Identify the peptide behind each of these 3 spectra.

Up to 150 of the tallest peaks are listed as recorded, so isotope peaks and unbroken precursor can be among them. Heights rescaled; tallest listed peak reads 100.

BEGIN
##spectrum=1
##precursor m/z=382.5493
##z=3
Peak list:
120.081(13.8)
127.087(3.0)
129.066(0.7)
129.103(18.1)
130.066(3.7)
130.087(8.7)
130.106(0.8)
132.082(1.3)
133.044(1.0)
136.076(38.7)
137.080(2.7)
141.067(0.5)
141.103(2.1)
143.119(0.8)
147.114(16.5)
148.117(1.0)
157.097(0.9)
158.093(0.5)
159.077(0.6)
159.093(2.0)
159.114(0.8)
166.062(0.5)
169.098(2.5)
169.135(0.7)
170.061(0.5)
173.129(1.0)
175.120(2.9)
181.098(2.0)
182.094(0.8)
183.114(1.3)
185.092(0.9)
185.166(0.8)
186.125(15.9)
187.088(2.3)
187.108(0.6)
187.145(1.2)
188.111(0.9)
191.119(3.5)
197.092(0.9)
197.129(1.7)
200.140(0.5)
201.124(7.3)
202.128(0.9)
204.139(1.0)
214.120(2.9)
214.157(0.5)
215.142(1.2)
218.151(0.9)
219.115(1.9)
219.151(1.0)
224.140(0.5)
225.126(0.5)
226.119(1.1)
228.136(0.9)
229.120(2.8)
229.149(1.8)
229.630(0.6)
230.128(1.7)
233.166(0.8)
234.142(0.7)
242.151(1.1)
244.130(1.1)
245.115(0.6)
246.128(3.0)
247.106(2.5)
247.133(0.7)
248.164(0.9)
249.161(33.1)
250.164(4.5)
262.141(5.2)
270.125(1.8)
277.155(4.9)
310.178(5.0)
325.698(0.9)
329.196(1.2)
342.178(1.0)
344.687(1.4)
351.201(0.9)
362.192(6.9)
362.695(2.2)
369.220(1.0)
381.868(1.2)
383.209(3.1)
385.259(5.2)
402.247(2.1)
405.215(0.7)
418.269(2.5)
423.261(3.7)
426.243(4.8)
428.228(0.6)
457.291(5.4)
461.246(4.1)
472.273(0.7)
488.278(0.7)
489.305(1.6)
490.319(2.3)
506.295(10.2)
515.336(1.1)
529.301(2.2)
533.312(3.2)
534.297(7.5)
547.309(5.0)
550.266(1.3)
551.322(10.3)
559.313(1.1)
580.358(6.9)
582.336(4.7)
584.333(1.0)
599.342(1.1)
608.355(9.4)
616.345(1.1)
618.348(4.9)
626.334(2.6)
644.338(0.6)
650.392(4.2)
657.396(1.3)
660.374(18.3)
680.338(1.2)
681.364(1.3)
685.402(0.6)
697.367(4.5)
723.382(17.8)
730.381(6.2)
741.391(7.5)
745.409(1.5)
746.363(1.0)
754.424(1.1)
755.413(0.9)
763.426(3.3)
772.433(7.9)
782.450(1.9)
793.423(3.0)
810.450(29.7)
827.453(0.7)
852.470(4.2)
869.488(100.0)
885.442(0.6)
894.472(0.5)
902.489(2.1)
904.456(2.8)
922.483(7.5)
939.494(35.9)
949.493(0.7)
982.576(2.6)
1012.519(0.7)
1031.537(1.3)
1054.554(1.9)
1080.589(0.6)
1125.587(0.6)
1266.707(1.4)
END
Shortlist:
#1 YIPSRGPLDK	very high
Elemental formula: C52H84N14O15
Calculated mass: 1144.6241 Da
Share of listed intensity explained: 42%
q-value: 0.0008
Taxon: Homo sapiens
Observed mass: 1144.626 Da
Ions assigned: y_1-H2O+ = 129.10; y_1-NH3+ = 130.09; y_1-H2O+ isotope = 130.11; imm. Y = 136.08; imm. Y isotope = 137.08; y_1+ = 147.11; y_1+ isotope = 148.12; y_2-H2O+ = 244.13; y_2-NH3+ = 245.12; a_2+ = 249.16; a_2+ isotope = 250.16; y_2+ = 262.14; b_2+ = 277.16; y_8-H2O++ = 426.24; b_4+ = 461.25; y_4+ = 472.27; y_5+ = 529.30; internal-PSRGPL = 608.36; y_6+ = 685.40; y_7-H2O+ = 754.42; y_7-NH3+ = 755.41; y_7+ = 772.43; y_8-NH3+ = 852.47; y_8+ = 869.49; y_9+ = 982.58

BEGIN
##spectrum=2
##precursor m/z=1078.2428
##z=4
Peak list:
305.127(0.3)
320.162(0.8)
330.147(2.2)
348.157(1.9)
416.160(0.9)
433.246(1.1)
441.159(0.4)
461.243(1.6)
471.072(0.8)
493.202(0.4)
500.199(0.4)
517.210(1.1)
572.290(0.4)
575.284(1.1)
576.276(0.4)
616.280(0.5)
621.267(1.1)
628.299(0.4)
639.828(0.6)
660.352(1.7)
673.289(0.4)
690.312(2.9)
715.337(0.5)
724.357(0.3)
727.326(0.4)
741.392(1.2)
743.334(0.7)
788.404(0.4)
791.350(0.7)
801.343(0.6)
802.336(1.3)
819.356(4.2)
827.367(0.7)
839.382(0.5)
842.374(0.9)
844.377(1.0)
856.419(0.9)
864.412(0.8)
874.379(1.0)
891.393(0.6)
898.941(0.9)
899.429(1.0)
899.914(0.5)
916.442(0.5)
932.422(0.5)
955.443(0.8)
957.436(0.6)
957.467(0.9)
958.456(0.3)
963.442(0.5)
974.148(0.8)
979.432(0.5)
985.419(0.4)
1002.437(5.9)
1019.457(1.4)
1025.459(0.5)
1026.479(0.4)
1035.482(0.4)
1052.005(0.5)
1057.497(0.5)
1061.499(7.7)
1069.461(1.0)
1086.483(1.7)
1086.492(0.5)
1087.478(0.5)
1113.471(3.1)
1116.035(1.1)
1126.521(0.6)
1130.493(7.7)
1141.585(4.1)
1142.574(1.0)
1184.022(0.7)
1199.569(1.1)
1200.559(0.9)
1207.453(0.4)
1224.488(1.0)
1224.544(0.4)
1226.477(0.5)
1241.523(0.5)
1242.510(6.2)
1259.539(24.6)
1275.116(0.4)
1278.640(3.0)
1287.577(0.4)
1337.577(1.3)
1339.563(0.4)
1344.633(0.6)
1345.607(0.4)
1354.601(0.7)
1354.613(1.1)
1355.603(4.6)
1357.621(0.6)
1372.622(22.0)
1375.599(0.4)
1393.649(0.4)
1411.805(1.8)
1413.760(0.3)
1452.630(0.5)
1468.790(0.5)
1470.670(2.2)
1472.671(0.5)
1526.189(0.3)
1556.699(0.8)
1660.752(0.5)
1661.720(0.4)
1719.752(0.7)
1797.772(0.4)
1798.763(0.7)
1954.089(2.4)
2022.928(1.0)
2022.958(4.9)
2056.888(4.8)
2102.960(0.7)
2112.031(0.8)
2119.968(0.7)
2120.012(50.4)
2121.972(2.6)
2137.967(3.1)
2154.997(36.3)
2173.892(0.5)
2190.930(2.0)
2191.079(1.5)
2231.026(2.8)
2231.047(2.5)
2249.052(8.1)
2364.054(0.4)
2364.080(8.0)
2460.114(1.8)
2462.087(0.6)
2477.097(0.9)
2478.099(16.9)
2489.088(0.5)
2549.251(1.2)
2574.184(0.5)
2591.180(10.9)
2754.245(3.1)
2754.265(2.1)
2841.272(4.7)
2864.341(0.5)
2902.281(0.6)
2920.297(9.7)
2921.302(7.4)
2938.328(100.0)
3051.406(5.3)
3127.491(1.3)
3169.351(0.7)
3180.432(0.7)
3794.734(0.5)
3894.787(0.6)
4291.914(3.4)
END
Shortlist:
#1 [Acetyl]-MNQTDKNQQEIPSYLNDEPPEGSMKDHPQQQPGMLSR	high
Elemental formula: C179H281N53O65S3
Calculated mass: 4308.9474 Da
Share of listed intensity explained: 67%
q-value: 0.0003
Taxon: Homo sapiens
Observed mass: 4308.942 Da
Ions assigned: internal-PSY-H2O = 330.15; internal-PSY = 348.16; b_3+ = 416.16; internal-IPSY = 461.24; b_8-NH3++ = 493.20; b_4+ = 517.21; internal-PSYLN = 575.28; b_10-H2O++ = 621.27; y_11++ = 639.83; y_6+ = 660.35; internal-PSYLND = 690.31; y_7+ = 788.40; y_23+++ = 864.41; b_7+ = 874.38; y_16++ = 898.94; b_8-NH3+ = 985.42; b_8+ = 1002.44; y_19-NH3++ = 1052.01; b_9-NH3+ = 1113.47; y_20-H2O++ = 1116.04; b_9+ = 1130.49; y_10+ = 1141.59; b_20-H2O++ = 1184.02; b_10-H2O+ = 1241.52; b_10-NH3+ = 1242.51; b_10+ = 1259.54; y_11+ = 1278.64; a_11+ = 1344.63; b_11-H2O+ = 1354.61; b_11-NH3+ = 1355.60; b_11+ = 1372.62; b_13+ = 1556.70; b_14+ = 1719.75; y_18+ = 2022.96; y_19-NH3+ = 2102.96; y_19+ = 2120.01; y_20-H2O+ = 2231.03; y_20+ = 2249.05; y_21+ = 2364.08; y_22-H2O+ = 2460.11; y_22+ = 2478.10; y_23-NH3+ = 2574.18; y_23+ = 2591.18; y_24+ = 2754.27; y_25+ = 2841.27; y_26+ = 2938.33; y_34+ = 3894.79

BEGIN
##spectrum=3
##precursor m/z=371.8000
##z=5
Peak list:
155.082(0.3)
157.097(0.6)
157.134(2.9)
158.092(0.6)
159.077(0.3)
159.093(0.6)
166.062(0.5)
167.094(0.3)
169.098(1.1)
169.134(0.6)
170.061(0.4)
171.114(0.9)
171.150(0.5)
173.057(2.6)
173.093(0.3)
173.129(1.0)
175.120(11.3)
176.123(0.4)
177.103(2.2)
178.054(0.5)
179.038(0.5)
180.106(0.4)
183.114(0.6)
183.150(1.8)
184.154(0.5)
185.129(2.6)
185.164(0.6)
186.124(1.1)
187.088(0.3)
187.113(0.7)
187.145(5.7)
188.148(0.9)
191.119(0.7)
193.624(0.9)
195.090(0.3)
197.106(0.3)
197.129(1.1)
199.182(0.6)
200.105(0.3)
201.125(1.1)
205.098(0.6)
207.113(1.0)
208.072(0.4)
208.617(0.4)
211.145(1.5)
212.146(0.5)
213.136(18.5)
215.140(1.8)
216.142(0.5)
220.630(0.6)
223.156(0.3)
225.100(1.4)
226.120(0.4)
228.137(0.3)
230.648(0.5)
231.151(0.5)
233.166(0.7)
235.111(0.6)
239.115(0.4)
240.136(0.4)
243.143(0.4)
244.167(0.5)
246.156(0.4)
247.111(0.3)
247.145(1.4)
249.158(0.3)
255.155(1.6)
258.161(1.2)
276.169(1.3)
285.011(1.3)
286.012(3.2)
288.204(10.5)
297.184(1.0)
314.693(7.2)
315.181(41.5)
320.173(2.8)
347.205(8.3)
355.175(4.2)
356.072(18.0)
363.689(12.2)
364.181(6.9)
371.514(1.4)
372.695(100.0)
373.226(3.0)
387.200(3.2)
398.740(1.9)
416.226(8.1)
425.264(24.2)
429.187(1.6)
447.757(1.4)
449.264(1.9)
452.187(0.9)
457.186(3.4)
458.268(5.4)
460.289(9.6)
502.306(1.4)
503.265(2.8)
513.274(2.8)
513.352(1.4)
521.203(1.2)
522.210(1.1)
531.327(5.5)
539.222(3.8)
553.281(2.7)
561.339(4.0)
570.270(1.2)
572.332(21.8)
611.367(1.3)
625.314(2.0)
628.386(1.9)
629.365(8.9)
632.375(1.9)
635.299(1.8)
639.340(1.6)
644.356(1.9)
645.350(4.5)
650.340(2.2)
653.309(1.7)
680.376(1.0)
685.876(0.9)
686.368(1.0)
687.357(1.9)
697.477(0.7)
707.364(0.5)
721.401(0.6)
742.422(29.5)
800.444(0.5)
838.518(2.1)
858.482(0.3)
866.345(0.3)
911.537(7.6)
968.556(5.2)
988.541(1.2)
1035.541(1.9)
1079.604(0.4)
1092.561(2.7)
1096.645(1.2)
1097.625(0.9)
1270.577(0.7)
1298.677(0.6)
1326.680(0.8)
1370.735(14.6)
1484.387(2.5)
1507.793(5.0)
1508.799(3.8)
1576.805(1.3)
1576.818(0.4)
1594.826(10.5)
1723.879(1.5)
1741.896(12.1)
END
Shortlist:
#1 LFSHPREPALGPHGPSR	very high
Elemental formula: C83H127N27O22
Calculated mass: 1853.9649 Da
Share of listed intensity explained: 15%
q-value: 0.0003
Taxon: Homo sapiens
Observed mass: 1853.964 Da
Ions assigned: y_1-NH3+ = 158.09; y_1+ = 175.12; y_1+ isotope = 176.12; y_3++ = 180.11; y_4-NH3++ = 200.11; y_4++ = 208.62; a_2+ = 233.17; y_4+ = 416.23; y_14+++ = 503.27; y_5+ = 553.28; y_6+ = 650.34; y_13++ = 685.88; y_7+ = 707.36; y_10+ = 988.54; b_9+ = 1035.54; y_13+ = 1370.74; y_14+ = 1507.79; y_14+ isotope = 1508.80; b_15-NH3+ = 1576.81; y_15-H2O+ = 1576.82; y_15+ = 1594.83; y_16-H2O+ = 1723.88; y_16+ = 1741.90

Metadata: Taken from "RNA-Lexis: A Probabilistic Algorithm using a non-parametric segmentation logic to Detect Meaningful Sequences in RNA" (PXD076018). Source organism: Homo sapiens. Protease: trypsin. The peptides were measured on Orbitrap Exploris 480. The peak lists were processed by MaxQuant, which moves fragments of known charge to their 1+ m/z.